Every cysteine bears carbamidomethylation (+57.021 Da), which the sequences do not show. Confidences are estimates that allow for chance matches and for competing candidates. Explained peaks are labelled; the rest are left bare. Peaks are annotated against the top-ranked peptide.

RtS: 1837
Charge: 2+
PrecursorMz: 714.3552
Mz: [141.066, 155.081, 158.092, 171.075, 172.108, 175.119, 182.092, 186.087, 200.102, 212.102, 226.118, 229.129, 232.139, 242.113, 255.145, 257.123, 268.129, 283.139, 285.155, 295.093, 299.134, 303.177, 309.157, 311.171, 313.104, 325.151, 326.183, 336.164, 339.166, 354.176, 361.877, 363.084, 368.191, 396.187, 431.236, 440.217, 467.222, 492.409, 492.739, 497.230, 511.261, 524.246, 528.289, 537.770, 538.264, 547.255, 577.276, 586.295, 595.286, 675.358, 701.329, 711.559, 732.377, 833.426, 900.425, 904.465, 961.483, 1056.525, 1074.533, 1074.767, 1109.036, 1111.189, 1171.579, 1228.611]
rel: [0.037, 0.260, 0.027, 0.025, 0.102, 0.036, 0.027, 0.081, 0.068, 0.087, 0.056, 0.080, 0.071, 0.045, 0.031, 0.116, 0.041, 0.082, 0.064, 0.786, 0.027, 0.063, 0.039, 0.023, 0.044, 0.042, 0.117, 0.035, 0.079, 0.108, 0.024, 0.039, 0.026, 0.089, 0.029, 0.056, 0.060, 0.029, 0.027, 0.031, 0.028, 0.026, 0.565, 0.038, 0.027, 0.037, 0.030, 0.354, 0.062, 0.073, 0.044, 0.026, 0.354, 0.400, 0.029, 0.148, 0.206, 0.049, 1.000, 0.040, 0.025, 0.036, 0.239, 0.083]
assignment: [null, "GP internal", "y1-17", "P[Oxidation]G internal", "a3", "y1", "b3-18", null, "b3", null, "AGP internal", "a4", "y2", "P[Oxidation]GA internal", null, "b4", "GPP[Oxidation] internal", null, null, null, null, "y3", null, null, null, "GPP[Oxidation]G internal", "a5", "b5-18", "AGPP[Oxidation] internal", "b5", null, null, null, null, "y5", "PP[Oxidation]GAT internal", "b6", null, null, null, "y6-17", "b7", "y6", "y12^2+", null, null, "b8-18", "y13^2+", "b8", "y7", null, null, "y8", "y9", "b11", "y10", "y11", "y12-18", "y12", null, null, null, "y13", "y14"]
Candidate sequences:
* GAAGPP[Oxidation]GATGFPGAAGR | probable
Mods: oxidation on P6; Chemical formula: C61H94N20O20; Error: +0.4 ppm; Bond coverage: 13 of 16; Protein: Collagen alpha-1(I) chain (Col1a1, P11087); Protein positions: 855-871; Protein's organism: Mus musculus; Measured neutral mass: 1426.696 Da; Stretches of unproven order: G1-A3, G13-A14

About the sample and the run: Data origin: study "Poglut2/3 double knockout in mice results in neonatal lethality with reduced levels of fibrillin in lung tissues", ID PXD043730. Organism: Mus musculus. Enzyme used for proteolysis: trypsin. MS/MS on Q Exactive, fragmentation by HCD.